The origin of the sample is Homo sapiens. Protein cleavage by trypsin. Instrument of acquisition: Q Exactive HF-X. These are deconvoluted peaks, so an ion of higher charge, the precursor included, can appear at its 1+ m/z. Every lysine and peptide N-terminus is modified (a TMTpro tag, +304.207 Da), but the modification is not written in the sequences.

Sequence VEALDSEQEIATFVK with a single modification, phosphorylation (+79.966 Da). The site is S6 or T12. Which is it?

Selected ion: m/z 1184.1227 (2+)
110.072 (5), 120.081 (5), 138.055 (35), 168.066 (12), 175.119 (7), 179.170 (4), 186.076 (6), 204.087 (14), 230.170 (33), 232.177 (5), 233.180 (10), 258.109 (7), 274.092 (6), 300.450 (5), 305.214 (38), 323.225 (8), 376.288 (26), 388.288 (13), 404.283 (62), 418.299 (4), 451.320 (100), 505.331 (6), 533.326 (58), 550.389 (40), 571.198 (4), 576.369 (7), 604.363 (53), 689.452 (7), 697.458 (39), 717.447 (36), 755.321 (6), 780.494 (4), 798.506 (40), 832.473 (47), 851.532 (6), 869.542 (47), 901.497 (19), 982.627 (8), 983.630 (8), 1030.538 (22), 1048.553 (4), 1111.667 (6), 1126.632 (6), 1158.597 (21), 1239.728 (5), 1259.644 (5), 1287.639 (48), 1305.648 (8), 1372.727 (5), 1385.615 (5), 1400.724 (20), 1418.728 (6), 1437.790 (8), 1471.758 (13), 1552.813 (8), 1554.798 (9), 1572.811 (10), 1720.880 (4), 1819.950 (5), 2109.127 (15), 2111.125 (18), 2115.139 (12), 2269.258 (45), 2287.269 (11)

The position is S6, as in VEALDS(ph)EQEIATFVK. Looking at y4 at 798.506, y5 at 869.542 and y6 at 982.627, the match is with S6, not with T12.

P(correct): 0.99
Fragment annotation: imm. F = 120.081 | internal EQ = 258.109 | intact tag = 305.214 | a1 = 376.288 | b1 = 404.283 | y1 = 451.320 | a2 = 505.331 | b2 = 533.326 | y2 = 550.389 | a3 = 576.369 | b3 = 604.363 | a4 = 689.452 | y3 = 697.458 | b4 = 717.447 | y4-H2O = 780.494 | y4 = 798.506 | b5 = 832.473 | y5-H2O = 851.532 | y5 = 869.542 | b6-H3PO4 = 901.497 | y6 = 982.627 | y6 13C = 983.630 | b7-H3PO4 = 1030.538 | y7 = 1111.667 | b8-H3PO4 = 1158.597 | y8 = 1239.728 | b9-H3PO4 = 1287.639 | b9 = 1385.615 | b10-H3PO4 = 1400.724 | y10-H3PO4 = 1437.790 | b11-H3PO4 = 1471.758 | y11-H3PO4 = 1552.813 | b12-H3PO4 = 1572.811